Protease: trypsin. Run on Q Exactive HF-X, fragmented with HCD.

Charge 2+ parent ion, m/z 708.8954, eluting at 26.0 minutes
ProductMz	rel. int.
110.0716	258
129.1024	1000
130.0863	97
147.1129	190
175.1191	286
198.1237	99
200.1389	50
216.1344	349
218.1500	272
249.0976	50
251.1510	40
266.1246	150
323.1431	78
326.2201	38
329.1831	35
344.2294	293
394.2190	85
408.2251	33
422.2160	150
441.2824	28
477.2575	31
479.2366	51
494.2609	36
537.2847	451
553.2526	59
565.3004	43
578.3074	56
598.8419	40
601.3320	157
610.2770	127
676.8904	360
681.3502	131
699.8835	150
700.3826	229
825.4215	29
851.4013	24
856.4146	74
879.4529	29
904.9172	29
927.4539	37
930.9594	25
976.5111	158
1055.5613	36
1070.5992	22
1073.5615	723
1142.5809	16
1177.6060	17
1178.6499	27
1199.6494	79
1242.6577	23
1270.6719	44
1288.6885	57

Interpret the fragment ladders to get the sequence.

Precursor at m/z 708.8954 and 2+, hence neutral mass 1415.776 Da.

Series: y; read from: C-terminus; start: water plus a proton (19.018):
y1 147.1129: +128.0951 = K
y2 218.1500: +71.0371 = A
y4 494.2609: +276.1109 = a gap that could be E + F
y5 565.3004: +71.0395 = A
y ion 879.4529: +314.1525 = a gap that could be Q + W
y ion 976.5111: +97.0582 = P
y ion 1073.5615: +97.0504 = P
y ion 1288.6885: +215.1270 = a gap that could be K + S
Beyond the last y ion, up to the whole peptide (MH+): 128.10 = K

b ions read from the N-terminal end; the starting point is a proton (1.007):
b2 216.1344: +215.1271 = a gap that could be K + S
b3 344.2294: +128.0950 = K
b4 441.2824: +97.0530 = P
b ion 1070.5992: +629.3168 = a gap of unknown composition
b ion 1199.6494: +129.0502 = E
b ion 1270.6719: +71.0225 = A
From the last b ion up to MH+ less water: 128.10 = K

Joining the ladders at b 216.1344 and y 1288.6885: 87.03 = S
Joining the ladders at b 1070.5992 and y 494.2609: 147.07 = F

Sequence with mass gaps: KSKPP<314.1525>AFEAK.

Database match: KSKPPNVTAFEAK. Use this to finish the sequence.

The gap of 314.1525 is NVT, calculated 314.159.
The peptide's calculated mass is 1415.777 Da.

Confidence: 99%
Interpreted peaks:
129.10	y1-H2O
130.09	y1-NH3
147.11	y1
198.12	b2-H2O
200.14	y2-H2O
216.13	b2
218.15	y2
326.22	b3-H2O
329.18	y3-H2O
344.23	b3
408.23	internal-PPNV
441.28	b4
494.26	y4
537.28	y10^2+
565.30	y5
601.33	y11^2+
700.38	p-NH3^2+
879.45	y8
976.51	y9
1055.56	y10-H2O
1070.60	b10
1073.56	y10
1199.65	b11
1270.67	b12
1288.69	y12